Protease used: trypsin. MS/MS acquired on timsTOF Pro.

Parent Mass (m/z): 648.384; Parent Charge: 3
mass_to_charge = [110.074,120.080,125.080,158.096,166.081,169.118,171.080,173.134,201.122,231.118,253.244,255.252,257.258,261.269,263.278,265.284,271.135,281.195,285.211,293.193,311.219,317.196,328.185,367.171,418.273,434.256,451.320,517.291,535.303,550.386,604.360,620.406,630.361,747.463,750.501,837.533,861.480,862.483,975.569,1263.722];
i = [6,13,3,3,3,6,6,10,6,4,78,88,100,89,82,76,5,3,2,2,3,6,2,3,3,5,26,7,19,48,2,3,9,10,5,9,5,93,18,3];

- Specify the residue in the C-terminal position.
  Residue: lysine (K).

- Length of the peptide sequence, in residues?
  A total of 12 residues.

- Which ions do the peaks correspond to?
  451.320	y1 +K(tmtpro)
550.386	y2 +V
750.501	y4 +TV
837.533	y5 +S
434.256	b1 +(tmtpro)-E
535.303	b2 +T
747.463	b4 +LV
862.483	b5 +D
975.569	b6 +L
517.291	b2-H2O
328.185	int LVD

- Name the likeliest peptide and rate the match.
  (tmtpro)-ETLVDLMSTVVK(tmtpro) [99%]

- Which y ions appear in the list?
  y1, y2, y4 and y5.